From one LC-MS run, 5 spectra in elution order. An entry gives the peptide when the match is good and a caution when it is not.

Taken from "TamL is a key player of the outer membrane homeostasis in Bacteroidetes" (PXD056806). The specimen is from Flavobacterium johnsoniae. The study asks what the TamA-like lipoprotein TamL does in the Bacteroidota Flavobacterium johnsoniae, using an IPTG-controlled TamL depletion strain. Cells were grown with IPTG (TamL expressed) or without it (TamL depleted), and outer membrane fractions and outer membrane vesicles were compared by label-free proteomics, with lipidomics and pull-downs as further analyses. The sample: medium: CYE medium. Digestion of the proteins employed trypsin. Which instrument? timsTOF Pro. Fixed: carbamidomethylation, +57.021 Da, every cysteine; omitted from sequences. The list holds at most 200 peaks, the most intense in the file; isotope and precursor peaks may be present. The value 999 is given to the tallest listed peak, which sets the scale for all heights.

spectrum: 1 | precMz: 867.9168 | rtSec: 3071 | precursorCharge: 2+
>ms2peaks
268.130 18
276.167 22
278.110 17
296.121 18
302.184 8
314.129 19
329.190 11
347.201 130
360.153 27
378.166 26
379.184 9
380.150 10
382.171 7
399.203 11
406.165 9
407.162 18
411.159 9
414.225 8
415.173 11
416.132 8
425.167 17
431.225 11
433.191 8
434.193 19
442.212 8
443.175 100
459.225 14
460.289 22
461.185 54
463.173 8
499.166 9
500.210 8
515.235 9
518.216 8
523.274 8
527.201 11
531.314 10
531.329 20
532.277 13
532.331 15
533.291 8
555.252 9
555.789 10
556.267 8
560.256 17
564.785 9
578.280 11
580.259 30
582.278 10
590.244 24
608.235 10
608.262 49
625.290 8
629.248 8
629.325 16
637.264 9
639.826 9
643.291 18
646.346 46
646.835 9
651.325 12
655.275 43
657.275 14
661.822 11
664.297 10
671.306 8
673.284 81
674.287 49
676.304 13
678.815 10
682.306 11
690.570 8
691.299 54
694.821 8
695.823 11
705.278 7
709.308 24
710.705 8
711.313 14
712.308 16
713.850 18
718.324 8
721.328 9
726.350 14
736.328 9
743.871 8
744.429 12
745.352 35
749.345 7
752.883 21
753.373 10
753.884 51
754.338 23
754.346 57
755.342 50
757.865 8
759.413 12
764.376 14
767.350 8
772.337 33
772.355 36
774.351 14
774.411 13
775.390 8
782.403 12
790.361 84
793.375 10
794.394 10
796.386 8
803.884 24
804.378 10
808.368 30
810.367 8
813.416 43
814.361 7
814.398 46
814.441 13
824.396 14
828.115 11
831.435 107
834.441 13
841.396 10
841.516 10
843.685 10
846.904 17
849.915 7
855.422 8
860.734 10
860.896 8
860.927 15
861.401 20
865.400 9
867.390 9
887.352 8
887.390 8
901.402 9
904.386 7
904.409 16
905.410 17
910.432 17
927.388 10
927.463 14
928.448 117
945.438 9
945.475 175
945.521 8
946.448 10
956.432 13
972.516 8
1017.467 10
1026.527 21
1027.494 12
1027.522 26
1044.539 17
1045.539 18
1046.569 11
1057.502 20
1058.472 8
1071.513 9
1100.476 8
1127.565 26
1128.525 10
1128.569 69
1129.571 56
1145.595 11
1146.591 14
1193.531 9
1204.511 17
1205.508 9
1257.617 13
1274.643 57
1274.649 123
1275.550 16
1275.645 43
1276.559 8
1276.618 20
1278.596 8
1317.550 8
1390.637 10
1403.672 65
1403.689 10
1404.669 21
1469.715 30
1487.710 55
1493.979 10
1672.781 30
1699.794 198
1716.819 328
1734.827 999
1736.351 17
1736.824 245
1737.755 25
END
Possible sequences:
1) ETTEFT[-18.0106]VNGQDALATR: strong, 90%
Precursor error: -1.7 ppm
Protein's organism: Flavobacterium johnsoniae
Observed mass: 1733.819 Da
Marked peaks: y2 = 276.167 | b3-18 = 314.129 | y3-18 = 329.190 | y3 = 347.201 | int EFT[-18.0106] = 360.153 | int TEF = 378.166 | a4 = 433.191 | b4-18 = 443.175 | int EFT[-18.0106]V = 459.225 | y4 = 460.289 | b4 = 461.185 | y5 = 531.329 | y11-17^2+ = 555.789 | a5 = 580.259 | b5-18 = 590.244 | b5 = 608.262 | y6-17 = 629.325 | y6 = 646.346 | b6-18 = 673.284 | b6-18 isotope = 674.287 | b6 = 691.299 | y14-18^2+ = 743.871 | y14^2+ = 752.883 | b7-18 = 772.355 | y7 = 774.411 | b7 = 790.361 | y15-18^2+ = 794.394 | y8-18 = 813.416 | y8-17 = 814.398 | y8 = 831.435 | b8-17 = 887.390 | b8 = 904.409 | b8 isotope = 905.410 | y9-18 = 927.463 | y9-17 = 928.448 | y9 = 945.475 | y10-18 = 1026.527 | y10-17 = 1027.522 | y10 = 1044.539 | y10 isotope = 1045.539 | y11 = 1127.565 | b11 = 1204.511 | b11 isotope = 1205.508 | y12-17 = 1257.617 | y12 = 1274.649 | b12 = 1275.550 | y12 isotope = 1275.645 | b12 isotope = 1276.559 | y13 = 1403.672 | y13 isotope = 1404.669 | y14-17 = 1487.710 | p = 1734.827

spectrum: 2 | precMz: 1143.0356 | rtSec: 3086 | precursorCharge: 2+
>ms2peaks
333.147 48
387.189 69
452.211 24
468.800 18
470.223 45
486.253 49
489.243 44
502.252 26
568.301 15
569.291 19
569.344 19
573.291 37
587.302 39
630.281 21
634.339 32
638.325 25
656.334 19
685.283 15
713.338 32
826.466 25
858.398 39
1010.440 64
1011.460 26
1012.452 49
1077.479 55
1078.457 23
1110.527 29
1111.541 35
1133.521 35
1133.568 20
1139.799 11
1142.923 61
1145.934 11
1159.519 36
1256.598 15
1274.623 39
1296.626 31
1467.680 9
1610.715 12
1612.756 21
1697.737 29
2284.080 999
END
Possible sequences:
1) TADVTVSGSGNSVVSCETSLTGR[+0.9840]: very weak, 25%
2) TADVTVSGSGN[+0.9840]SVVSCETSLTGR: very weak, 10%
3) other: moderate, 65%
Too few site-determining ions to place the modification firmly.
Observed mass: 2284.057 Da
Marked peaks (first sequence): b4 = 387.189 | b5-18 = 470.223 | b6-18 = 569.291 | b6 = 587.302 | b7-18 = 656.334 | b8-18 = 713.338 | y9 = 1011.460 | y10 = 1110.527 | b14-18 = 1256.598 | b14 = 1274.623 | y12 = 1296.626 | y14 = 1467.680

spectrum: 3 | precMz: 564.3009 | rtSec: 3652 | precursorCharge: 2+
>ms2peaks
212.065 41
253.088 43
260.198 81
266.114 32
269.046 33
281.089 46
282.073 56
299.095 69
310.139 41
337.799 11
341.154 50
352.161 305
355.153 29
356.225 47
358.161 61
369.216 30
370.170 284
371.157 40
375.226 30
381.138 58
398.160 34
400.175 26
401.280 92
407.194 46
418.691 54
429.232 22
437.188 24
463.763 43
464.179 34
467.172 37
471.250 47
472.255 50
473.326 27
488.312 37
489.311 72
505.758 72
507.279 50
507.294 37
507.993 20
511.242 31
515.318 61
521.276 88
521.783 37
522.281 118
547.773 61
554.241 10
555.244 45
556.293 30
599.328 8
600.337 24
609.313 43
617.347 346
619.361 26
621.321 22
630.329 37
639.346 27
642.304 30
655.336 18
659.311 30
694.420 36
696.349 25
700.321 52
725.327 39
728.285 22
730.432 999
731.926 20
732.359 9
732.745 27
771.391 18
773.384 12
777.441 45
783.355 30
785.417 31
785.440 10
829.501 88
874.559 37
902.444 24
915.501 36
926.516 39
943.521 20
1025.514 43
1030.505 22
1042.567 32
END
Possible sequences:
1) ND[-18.0106]SVIELDLK: moderate, 75%
2) NDS[-18.0106]VIELDLK: very weak, 15%
Too few site-determining ions to place the modification firmly.
Observed mass: 1126.587 Da
Marked peaks (first sequence): b2 = 212.065 | y2 = 260.198 | b3-18 = 281.089 | b3-17 = 282.073 | b3 = 299.095 | int ELD = 358.161 | a4 = 370.170 | y3 = 375.226 | b4-17 = 381.138 | b4 = 398.160 | int SVIE = 429.232 | y4 = 488.312 | y9^2+ = 507.279 | b5 = 511.242 | y5-18 = 599.328 | y5 = 617.347 | y6 = 730.432 | y7 = 829.501

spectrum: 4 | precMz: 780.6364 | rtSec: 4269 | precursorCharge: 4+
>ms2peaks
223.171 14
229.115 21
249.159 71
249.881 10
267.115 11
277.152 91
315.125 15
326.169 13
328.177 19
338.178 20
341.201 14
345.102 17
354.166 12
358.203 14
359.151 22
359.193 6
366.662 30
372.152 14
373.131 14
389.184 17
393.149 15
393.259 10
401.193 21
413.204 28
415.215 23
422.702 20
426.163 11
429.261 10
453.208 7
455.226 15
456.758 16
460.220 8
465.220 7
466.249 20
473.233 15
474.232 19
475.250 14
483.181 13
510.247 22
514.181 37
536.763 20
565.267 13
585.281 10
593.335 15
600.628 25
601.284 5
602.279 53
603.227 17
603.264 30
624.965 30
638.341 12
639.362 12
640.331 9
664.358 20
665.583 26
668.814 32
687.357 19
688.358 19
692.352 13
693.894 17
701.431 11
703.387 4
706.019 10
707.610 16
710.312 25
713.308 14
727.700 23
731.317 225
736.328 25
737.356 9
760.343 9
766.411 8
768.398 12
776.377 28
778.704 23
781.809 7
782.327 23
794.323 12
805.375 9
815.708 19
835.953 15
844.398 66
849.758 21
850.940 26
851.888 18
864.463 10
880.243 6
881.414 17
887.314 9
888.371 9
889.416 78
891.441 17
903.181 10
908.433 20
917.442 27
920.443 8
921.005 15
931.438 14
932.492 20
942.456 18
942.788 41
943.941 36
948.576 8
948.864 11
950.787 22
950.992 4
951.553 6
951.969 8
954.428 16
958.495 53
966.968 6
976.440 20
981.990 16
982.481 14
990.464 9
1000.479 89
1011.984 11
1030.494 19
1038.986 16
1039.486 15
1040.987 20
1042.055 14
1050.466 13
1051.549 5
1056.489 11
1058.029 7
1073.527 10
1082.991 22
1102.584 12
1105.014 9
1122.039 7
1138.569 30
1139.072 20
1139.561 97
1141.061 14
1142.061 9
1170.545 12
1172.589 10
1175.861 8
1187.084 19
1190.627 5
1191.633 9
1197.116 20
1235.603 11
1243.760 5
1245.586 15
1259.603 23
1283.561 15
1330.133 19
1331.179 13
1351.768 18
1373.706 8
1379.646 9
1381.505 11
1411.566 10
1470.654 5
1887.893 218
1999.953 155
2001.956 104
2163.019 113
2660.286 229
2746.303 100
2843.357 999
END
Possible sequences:
1) YLPSPLDKEGIEGIHPDDADLLEEDQT[-18.0106]K: very weak, 30%
2) YLPSPLDKEGIEGIHPDDADLLEED[-18.0106]QTK: very weak, 10%
3) other: weak, 60%
Too few site-determining ions to place the modification firmly.
Observed mass: 3118.516 Da
Marked peaks (first sequence): a2 = 249.159 | b2 = 277.152 | int PLD = 326.169 | y3 = 358.203 | int EDQ = 373.131 | int SPLD = 413.204 | y7^2+ = 422.702 | y4-18 = 455.226 | y4 = 473.233 | y9^2+ = 536.763 | y5 = 602.279 | int PLDKEG = 640.331 | y6-18 = 713.308 | y6 = 731.317 | b7-18 = 768.398 | p-17^4+ = 776.377 | y21^3+ = 778.704 | y7 = 844.398 | y15-18^2+ = 851.888 | y16^2+ = 889.416 | y19-17^2+ = 1030.494 | y19^2+ = 1038.986 | y19^2+ isotope = 1039.486 | b21^2+ = 1138.569 | b21^2+ isotope = 1139.072 | b23^2+ = 1259.603 | y24^2+ = 1330.133 | y13 = 1470.654 | y18-18 = 2001.956 | b20 = 2163.019 | y25 = 2746.303 | y26 = 2843.357

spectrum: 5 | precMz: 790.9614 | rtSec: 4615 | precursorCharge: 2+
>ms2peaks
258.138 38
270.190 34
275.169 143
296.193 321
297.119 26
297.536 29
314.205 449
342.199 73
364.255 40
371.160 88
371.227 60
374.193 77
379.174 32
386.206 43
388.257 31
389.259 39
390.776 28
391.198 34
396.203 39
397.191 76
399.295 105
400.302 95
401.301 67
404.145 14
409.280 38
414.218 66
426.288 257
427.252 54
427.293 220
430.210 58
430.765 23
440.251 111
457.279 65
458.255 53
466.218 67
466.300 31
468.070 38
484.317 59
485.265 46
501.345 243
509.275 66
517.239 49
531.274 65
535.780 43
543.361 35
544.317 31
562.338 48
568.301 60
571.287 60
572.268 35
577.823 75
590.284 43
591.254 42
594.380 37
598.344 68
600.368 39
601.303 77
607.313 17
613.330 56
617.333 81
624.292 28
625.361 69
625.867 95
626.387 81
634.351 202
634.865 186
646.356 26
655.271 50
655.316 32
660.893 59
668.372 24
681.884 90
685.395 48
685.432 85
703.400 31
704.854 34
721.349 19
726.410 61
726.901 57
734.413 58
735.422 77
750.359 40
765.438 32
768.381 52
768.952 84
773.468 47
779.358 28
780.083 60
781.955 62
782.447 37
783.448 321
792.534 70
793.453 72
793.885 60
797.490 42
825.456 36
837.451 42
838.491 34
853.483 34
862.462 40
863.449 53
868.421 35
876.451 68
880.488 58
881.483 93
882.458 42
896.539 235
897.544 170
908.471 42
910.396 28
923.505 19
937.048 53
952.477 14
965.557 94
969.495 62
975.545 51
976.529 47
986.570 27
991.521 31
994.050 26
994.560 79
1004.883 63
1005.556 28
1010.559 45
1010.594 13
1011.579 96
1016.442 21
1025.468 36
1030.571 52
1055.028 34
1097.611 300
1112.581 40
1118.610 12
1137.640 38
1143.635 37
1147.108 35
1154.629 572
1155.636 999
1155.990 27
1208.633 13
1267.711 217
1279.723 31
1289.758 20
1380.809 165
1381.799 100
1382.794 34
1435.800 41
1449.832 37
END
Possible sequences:
1) LSILN[+0.9840]TKTSAYKLK: very weak, 35%
2) other: moderate, 65%
Observed mass: 1579.908 Da
Marked peaks: b3-18 = 296.193 | b3 = 314.205 | int ILN[+0.9840] = 342.199 | b4-18 = 409.280 | int LN[+0.9840]TK = 458.255 | y10^2+ = 577.823 | b6-18 = 625.361 | y11^2+ = 634.351 | y13^2+ = 734.413 | p-18^2+ = 781.955 | p-17^2+ = 782.447 | y7-17 = 793.453 | b10 = 1030.571 | y10 = 1154.629 | y11 = 1267.711 | y12 = 1380.809 | y13-18 = 1449.832